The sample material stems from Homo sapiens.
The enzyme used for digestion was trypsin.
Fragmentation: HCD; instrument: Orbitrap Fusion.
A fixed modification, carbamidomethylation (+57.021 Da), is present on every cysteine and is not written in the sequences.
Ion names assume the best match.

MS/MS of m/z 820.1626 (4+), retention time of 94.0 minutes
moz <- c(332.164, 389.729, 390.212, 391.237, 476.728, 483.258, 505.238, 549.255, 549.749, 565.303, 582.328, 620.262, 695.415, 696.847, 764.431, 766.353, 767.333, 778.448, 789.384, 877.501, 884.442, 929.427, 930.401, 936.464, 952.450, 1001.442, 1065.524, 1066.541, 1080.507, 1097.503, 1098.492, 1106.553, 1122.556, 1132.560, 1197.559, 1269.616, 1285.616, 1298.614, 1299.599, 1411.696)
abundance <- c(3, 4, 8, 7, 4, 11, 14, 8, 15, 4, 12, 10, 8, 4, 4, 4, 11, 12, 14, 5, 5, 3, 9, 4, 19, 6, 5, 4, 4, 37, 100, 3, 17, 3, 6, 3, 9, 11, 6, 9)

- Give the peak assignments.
  y9+ (1098.49), b8+ (952.45), b10+ (1122.56), y9++ (549.75), b7+ (789.38), y4+ (505.24), int(PVTNAV) (582.33), int(PVTNA) (483.26), y11+ (1298.61), y6+ (767.33), y5+ (620.26), y12+ (1411.70), y7+ (930.40), b11+ (1285.62), y3+ (390.21), y10+ (1197.56), y8+ (1001.44), b16++ (884.44), b9+ (1065.52), b8++ (476.73), int(PAY) (332.16)

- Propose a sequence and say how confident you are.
  M(ox)KEIAEAYLGYPVTNAVITVPAYFN(deam)DSQR
P(correct): 0.98

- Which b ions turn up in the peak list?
  b7, b8, b9, b10, b11 and b16.

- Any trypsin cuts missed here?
  Count: 1. Location: after K2.

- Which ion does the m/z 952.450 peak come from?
  m/z 952.450 is assigned as b8+, that is, the first 8 residues (MKEIAEAY), charge 1+.